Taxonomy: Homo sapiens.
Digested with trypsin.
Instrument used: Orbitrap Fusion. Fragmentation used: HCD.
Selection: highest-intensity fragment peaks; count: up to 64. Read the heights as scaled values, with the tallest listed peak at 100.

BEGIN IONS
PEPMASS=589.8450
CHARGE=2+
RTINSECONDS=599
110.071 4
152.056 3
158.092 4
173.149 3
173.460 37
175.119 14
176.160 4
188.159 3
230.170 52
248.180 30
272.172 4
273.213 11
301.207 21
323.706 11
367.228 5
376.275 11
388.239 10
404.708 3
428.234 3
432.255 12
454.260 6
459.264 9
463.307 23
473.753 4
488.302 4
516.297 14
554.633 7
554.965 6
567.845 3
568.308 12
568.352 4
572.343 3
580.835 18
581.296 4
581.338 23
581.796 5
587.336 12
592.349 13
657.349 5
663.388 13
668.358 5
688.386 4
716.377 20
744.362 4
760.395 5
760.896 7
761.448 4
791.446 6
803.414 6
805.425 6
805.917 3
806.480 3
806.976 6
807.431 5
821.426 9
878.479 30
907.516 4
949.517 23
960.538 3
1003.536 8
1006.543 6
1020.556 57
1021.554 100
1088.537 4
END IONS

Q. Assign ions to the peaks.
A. {"376.275": "y1 +K[TMT6plex]", "463.307": "y2 +S", "592.349": "y3 +E", "663.388": "y4 +A", "791.446": "y5 +Q", "878.479": "y6 +S", "301.207": "b1 +[TMT6plex]-A", "388.239": "b2 +S", "516.297": "b3 +Q", "587.336": "b4 +A", "716.377": "b5 +E", "803.414": "b6 +S", "273.213": "a1", "488.302": "a3", "688.386": "a5", "580.835": "precursor-H2O++", "230.170": "cleaved tag", "581.338": "precursor-H2O++ isotope"}

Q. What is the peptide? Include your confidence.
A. [TMT6plex]-ASQAESK[TMT6plex]
ID confidence: 0.99
Runners-up: none in contention

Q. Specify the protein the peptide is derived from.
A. 14-3-3 protein zeta/delta (YWHAZ, P63104), residues 109 to 115.

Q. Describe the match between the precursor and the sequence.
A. The calculated m/z comes out at 589.8427, for an error of +3.9 ppm.